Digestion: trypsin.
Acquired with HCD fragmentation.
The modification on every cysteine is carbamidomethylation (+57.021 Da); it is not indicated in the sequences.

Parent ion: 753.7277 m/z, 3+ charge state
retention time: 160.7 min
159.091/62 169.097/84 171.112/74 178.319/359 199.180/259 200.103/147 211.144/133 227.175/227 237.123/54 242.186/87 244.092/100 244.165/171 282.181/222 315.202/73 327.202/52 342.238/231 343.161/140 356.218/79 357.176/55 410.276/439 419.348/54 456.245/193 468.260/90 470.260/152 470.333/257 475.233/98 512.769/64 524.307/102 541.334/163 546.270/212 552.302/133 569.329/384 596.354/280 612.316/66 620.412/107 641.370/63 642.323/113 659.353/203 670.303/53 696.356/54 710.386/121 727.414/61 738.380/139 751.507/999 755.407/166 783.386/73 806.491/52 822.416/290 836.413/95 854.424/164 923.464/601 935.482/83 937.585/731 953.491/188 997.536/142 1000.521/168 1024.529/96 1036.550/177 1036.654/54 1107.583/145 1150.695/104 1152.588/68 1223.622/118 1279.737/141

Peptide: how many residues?
22 residues long.

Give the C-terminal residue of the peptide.
That is lysine (K).

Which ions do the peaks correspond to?
244.17: y2 +PK, 315.20: y3 +A, 475.23: y4 +C, 546.27: y5 +A, 659.35: y6 +L, 822.42: y7 +Y, 923.46: y8 +T, 1036.55: y9 +I, 1107.58: y10 +A, 171.11: b2 +LG, 670.30: b7, 783.39: b8 +L, 854.42: b9 +A, 953.49: b10 +V, 1024.53: b11 +A, 1152.59: b12 +Q, 1223.62: b13 +A, 642.32: y6-NH3, 836.41: b9-H2O, 935.48: b10-H2O

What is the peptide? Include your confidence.
LGSPEGELAVAQAITYLACAPK (probable, 85%) or LGSPEGELAVAQAITYIACAPK (outside chance, 10%)
The sequence fits with Ile and with Leu.

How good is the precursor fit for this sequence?
Theory gives m/z 753.7278; the error is then -0.2 ppm.

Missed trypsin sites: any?
Missed sites: 0.

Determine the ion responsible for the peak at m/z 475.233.
The m/z 475.233 peak is y4, meaning the last 4 residues (CAPK), charge 1+.